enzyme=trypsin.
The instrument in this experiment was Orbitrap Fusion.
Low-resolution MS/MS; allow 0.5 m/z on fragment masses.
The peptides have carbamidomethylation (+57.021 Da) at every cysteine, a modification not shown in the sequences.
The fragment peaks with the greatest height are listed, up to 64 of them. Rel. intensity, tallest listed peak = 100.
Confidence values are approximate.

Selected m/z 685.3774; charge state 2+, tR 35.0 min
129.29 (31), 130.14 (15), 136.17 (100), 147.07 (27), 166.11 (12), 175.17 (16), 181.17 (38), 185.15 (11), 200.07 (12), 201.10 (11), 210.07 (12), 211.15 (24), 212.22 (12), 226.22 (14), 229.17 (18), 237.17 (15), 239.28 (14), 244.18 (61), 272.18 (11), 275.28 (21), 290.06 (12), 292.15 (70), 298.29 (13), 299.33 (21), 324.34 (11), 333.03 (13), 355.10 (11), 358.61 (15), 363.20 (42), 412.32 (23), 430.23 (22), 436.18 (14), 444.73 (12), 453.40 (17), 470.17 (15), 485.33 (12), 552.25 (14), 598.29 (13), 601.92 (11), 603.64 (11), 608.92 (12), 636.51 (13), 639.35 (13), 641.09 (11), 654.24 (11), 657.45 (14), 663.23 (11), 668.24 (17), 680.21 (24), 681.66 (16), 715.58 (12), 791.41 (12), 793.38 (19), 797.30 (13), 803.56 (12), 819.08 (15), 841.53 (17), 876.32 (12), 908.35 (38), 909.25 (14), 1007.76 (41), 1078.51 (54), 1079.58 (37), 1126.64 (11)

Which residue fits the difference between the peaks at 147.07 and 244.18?
The distance between the peaks is 97.11, which fits the residue mass of proline (P), 97.05.

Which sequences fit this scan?
LDNSVAIHYIPK (0.99)

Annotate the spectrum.
y1+ (147.07), y2+ (244.18), y5+ (657.45), y7+ (841.53), b2+ (229.17), b4+ (430.23), b10+ (1126.64), y2-H2O+ (226.22), y5-H2O+ (639.35), b2-H2O+ (211.15), Y immonium (136.17)